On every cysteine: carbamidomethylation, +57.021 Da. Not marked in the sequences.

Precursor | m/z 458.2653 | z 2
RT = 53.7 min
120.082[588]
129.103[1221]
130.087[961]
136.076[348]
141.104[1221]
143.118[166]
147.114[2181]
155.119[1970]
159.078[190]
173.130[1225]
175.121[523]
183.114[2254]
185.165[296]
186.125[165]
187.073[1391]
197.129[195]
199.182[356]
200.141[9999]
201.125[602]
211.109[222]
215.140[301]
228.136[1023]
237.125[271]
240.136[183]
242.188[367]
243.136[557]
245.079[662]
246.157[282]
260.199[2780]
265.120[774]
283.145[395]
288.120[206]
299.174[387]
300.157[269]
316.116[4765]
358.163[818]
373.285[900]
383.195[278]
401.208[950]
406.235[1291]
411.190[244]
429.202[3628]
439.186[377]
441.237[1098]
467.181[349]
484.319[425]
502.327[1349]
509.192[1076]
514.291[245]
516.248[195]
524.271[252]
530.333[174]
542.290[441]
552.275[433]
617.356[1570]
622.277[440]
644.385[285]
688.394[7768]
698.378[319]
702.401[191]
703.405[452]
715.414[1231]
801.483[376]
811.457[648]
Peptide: NIADEIIK (0.99)
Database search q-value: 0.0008
Neutral mass: 914.516 Da
Fragment annotation:
200.141  a2
688.394  y6
316.116  int(ADE)
429.202  int(IADE)
260.199  y2
147.114  y1
617.356  y5
187.073  int(AD)
502.327  y4
129.103  y1-H2O
228.136  b2
130.087  y1-NH3
373.285  y3
358.163  int(DEI)
245.079  int(DE)
243.136  int(EI)
484.319  y4-H2O
299.174  b3
801.483  y7
242.188  y2-H2O
215.140  int(EI-CO)
300.157  int(IAD)
211.109  b2-NH3
159.078  int(AD-CO)

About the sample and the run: The digesting enzyme was trypsin. These are HCD spectra acquired on Orbitrap Fusion Lumos.